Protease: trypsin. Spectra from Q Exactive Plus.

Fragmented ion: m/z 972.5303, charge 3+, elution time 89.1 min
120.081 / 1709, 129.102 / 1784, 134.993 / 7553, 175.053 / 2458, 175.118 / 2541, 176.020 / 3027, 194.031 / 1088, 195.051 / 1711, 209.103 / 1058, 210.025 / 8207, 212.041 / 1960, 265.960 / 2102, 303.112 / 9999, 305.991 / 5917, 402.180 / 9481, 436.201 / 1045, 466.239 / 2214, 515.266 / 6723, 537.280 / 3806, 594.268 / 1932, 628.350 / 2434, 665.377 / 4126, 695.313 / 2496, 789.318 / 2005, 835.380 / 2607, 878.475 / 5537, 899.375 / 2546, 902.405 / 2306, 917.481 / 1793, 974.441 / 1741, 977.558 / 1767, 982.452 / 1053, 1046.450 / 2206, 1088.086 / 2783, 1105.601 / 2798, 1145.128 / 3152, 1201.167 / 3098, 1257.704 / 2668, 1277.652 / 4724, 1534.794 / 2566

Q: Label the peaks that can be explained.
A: {"175.118": "y1", "466.239": "y4", "537.280": "y5", "665.377": "y6", "878.475": "y8", "977.558": "y9", "1105.601": "y10", "1277.652": "y12", "1534.794": "y15", "1088.086": "y21++", "1201.167": "y23++", "1257.704": "y24++", "175.053": "b1", "303.112": "b2", "402.180": "b3", "515.266": "b4", "628.350": "b5"}

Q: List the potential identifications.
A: [Carbamyl]-MQVILLDKVANLGSLGDQVNVKAGYAR (90%)

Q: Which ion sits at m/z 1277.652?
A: The peak at m/z 1277.652 belongs to y12, i.e. the last 12 residues (GDQVNVKAGYAR), charge 1+.

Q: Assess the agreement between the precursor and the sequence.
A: The m/z calculates to 972.5306, so the error is -0.3 ppm.

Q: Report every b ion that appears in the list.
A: b1, b2, b3, b4 and b5.

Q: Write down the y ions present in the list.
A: y1, y4, y5, y6, y8, y9, y10, y12, y15, y21, y23 and y24.